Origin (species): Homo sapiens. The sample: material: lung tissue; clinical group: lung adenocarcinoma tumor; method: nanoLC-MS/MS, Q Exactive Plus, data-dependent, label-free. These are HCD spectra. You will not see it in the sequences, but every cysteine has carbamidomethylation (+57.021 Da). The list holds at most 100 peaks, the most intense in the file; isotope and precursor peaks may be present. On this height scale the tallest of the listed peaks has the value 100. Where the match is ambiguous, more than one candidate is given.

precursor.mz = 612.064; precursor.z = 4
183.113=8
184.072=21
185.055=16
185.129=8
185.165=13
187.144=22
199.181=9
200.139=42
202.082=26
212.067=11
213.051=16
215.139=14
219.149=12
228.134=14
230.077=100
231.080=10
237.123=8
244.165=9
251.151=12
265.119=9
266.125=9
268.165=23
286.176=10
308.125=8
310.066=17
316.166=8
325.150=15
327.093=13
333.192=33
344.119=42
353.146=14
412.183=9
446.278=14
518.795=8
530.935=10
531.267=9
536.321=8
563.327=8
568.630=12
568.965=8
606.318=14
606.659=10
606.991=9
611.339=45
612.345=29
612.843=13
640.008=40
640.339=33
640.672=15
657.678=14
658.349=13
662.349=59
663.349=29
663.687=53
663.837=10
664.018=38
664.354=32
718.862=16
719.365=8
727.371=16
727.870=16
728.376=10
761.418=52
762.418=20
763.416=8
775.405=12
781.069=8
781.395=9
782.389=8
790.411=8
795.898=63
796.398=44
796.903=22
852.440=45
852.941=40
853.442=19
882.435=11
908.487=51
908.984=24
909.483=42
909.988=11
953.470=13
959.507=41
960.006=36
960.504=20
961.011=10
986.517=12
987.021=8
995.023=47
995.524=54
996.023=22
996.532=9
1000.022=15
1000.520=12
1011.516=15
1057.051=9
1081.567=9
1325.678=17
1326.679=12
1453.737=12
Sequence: NDNIATLLHQSSDKFVSELWK
Assignment confidence: confident
Close rivals: none
Modified residues: none
Share of listed intensity explained: 76%
Bonds covered: 15 of 20
Organism: Homo sapiens
Observed mass: 2444.227 Da
Identified fragments:
* 333.19 = y2 +WK
* 446.28 = y3 +L
* 662.35 = y5 +SE
* 761.42 = y6 +V
* 908.49 = y7 +F
* 518.80 = y8++ +K
* 1325.68 = y11 +SSD
* 1453.74 = y12 +Q
* 727.37 = y12++
* 795.90 = y13++ +H
* 530.94 = y13+++
* 852.44 = y14++ +L
* 568.63 = y14+++
* 606.32 = y15+++ +L
* 959.51 = y16++ +T
* 640.01 = y16+++
* 995.02 = y17++ +A
* 663.69 = y17+++
* 230.08 = b2 +ND
* 344.12 = b3 +N
* 316.17 = y2-NH3
* 718.86 = y12-NH3++
* 986.52 = y17-NH3++
* 212.07 = b2-H2O
* 213.05 = b2-NH3
* 327.09 = b3-NH3
* 202.08 = a2
* 185.13 = internal IA
* 187.14 = internal TL-CO
* 200.14 = internal NI-CO
* 215.14 = internal TL
* 228.13 = internal NI
* 251.15 = internal LH
* 266.13 = internal HQ
* 268.17 = internal IAT-H2O
* 286.18 = internal IAT
* 231.08 = b2 isotope
* 531.27 = y13+++ isotope
* 568.97 = y14+++ isotope
* 640.34 = y16+++ isotope
* 640.67 = y16+++ 2nd isotope
* 663.35 = y5 isotope
* 664.02 = y17+++ isotope
* 664.35 = y17+++ 2nd isotope
* 719.37 = y12-NH3++ isotope
* 727.87 = y12++ isotope
* 728.38 = y12++ 2nd isotope
* 762.42 = y6 isotope
* 763.42 = y6 2nd isotope
* 796.40 = y13++ isotope
* 796.90 = y13++ 2nd isotope
* 852.94 = y14++ isotope
* 853.44 = y14++ 2nd isotope
* 909.48 = y7 isotope
* 960.01 = y16++ isotope
* 960.50 = y16++ 2nd isotope
* 961.01 = y16++ 3rd isotope
* 987.02 = y17-NH3++ isotope
* 995.52 = y17++ isotope
* 996.02 = y17++ 2nd isotope
* 996.53 = y17++ 3rd isotope
* 1326.68 = y11 isotope